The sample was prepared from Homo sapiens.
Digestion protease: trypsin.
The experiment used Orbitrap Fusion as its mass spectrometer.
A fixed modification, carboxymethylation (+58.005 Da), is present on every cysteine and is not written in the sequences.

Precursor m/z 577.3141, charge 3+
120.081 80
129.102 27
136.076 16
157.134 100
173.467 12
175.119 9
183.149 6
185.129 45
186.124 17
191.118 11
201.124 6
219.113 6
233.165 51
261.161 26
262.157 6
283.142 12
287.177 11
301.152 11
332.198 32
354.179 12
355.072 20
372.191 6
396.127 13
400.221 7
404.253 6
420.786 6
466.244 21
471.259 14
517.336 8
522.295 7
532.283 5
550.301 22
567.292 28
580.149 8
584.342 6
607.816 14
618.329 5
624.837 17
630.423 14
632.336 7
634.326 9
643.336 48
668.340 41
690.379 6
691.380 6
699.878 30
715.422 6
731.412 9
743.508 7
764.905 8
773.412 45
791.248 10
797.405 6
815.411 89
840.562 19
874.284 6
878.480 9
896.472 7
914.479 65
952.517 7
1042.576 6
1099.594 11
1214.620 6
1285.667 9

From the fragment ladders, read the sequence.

Converting the precursor at m/z 577.3141 (3+) to neutral mass gives 1728.920 Da.

y ladder, read from the C-terminal end, beginning with water plus a proton (19.018):
y1 175.119: +156.101 = R
y ion 466.244: +291.125 = maybe Q + Y; order not shown
y ion 567.292: +101.048 = T
y ion 668.340: +101.048 = T
y ion 815.411: +147.071 = F
y ion 914.479: +99.068 = V
y ion 1042.576: +128.097 = K
y ion 1099.594: +57.018 = G
y ion 1214.620: +115.026 = D
y ion 1285.667: +71.047 = A
Difference between MH+ and the last y ion: 444.26 = an open gap

b series, N-terminal end first, starting from the mass of a proton (1.007):
b2 185.129: +184.122 = maybe A + L/I; order not shown
b3 332.198: +147.069 = F

Across the two ladders, b 332.198 to the complement of y 1285.667: 113.07 = L/I

Result: [184.122]FLADGKVFTT[291.125]R, incomplete where a mass is shown. Mass does not tell L from I, so L stands for either.

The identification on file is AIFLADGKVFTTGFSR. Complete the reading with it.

The gap of 184.122 is AI, calculated 184.121.
The gap of 291.125 is GFS, calculated 291.122.
Total: 1728.920 Da calculated, 1728.920 Da from the precursor.

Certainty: 0.99
Marked peaks: 120.081 is immonium F | 157.134 is a2 | 175.119 is y1 | 185.129 is b2 | 186.124 is internal-GK | 233.165 is internal-IF-CO | 261.161 is internal-IF | 301.152 is internal-DGK | 332.198 is b3 | 372.191 is internal-ADGK | 400.221 is b8-NH3²⁺ | 466.244 is y4 | 550.301 is y10²⁺ | 567.292 is y5 | 607.816 is y11²⁺ | 634.326 is y12-H2O²⁺ | 643.336 is y12²⁺ | 668.340 is y6 | 699.878 is y13²⁺ | 764.905 is y14-NH3²⁺ | 773.412 is y14²⁺ | 797.405 is y7-H2O | 815.411 is y7 | 896.472 is y8-H2O | 914.479 is y8 | 1042.576 is y9 | 1099.594 is y10 | 1214.620 is y11 | 1285.667 is y12